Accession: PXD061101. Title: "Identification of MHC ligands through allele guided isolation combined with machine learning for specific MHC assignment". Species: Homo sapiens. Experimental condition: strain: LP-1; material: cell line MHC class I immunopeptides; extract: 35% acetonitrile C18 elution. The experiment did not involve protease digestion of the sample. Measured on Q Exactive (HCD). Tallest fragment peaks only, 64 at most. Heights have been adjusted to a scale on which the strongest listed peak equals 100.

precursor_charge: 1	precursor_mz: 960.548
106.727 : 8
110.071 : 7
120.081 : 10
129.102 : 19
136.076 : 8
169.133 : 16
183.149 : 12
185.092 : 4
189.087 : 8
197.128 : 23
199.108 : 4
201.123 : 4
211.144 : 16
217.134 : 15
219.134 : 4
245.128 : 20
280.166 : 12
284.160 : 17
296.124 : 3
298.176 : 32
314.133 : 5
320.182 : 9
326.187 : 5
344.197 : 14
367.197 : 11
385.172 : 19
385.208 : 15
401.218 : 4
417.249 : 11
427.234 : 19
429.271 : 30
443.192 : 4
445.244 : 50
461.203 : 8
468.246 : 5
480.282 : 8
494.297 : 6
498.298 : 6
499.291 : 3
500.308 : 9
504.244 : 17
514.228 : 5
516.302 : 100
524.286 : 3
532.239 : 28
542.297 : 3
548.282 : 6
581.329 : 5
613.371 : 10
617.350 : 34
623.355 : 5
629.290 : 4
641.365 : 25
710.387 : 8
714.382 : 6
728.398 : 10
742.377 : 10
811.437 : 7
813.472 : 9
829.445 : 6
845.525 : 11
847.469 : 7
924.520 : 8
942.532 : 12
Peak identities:
120.08,immonium F
169.13,PV-CO internal
189.09,ST internal
197.13,PV internal
199.11,TP internal
201.12,VT internal
217.13,a2
245.13,b2
280.17,PVT-H2O internal
284.16,PVS internal
298.18,PVT internal
320.18,y3
344.20,b3
385.21,TPVS internal
417.25,a4
427.23,b4-H2O
445.24,b4
494.30,PVTPV internal
498.30,y5-H2O
516.30,y5
524.29,b5-H2O
542.30,b5
581.33,PVTPVS internal
613.37,a6
617.35,y6
623.36,b6-H2O
641.37,b6
710.39,b7-H2O
728.40,b7
811.44,b8-H2O
813.47,y8
829.45,b8
942.53,precursor-H2O
Putative IDs:
  FPVTPVSTL	0.90
PTMs: none | Formula: C46H73N9O13 | Theoretical neutral mass: 959.5328 Da | Explained intensity: 64% | Cleavages seen: 8 of 8 | Protein match: Vacuolar protein sorting-associated protein 51 homolog (VPS51, Q9UID3) | Species: Homo sapiens | Stretches of unproven order: none